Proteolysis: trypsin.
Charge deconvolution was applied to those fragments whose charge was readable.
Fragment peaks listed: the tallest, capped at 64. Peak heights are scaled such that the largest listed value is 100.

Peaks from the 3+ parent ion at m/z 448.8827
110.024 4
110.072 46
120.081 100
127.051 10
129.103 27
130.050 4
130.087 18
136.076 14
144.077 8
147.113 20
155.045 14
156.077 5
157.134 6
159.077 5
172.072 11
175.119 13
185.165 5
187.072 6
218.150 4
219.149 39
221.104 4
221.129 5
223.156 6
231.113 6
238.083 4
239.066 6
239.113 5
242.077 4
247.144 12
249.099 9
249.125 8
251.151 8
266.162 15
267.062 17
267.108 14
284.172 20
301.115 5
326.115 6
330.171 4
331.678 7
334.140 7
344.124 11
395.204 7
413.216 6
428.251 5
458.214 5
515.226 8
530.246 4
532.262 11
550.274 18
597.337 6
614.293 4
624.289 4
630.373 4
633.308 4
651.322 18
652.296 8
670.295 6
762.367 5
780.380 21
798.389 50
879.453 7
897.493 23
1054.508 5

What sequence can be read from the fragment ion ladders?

Neutral precursor mass: 1343.626 Da, from m/z 448.8827 at charge 3+.

From the C-terminus, the y series, with water plus one proton (19.018) as its origin:
y1 147.113: +128.095 = K
y2 284.172: +137.059 = H
y3 413.216: +129.044 = E
y4 550.274: +137.058 = H
y5 651.322: +101.048 = T
y6 798.389: +147.067 = F
Interval from the last y ion to the full peptide (MH+): 546.24 = a stretch of undetermined residues

The b series goes from the N-terminus, and its starting value is a proton (1.007):
b2 172.072: +171.065 = a gap consistent with G + N
b3 301.115: +129.043 = E

Given the precursor mass, the b ion at 301.115 and the y ion at 798.389 break bonds that are 246.14 apart: a gap consistent with F + V

Partial sequence: (171.065 Da)E(246.14 Da)FTHEHK.

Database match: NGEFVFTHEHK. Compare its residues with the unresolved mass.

171.065: NG, 171.064 by calculation
246.14: FV, 246.137 by calculation
Total: 1343.626 Da calculated, 1343.626 Da from the precursor.

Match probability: 99%
Fragment ions:
y1: 147.113
y2: 284.172
y3: 413.216
y4: 550.274
y5: 651.322
y6: 798.389
b2: 172.072
b3: 301.115
y1-H2O: 129.103
y1-NH3: 130.087
y2-H2O: 266.162
y3-H2O: 395.204
y4-H2O: 532.262
y5-H2O: 633.308
y6-H2O: 780.380
y7-H2O: 879.453
b2-NH3: 155.045
a2: 144.077
GE-CO internal: 159.077
GE internal: 187.072
FV-CO internal: 219.149
TH-H2O internal: 221.104
FT-CO internal: 221.129
FT-H2O internal: 231.113
TH internal: 239.113
FV internal: 247.144
HE-H2O internal: 249.099
FT internal: 249.125
HE internal: 267.108
GEF internal: 334.140
FTHE internal: 515.226
Imm-H: 110.072
Imm-F: 120.081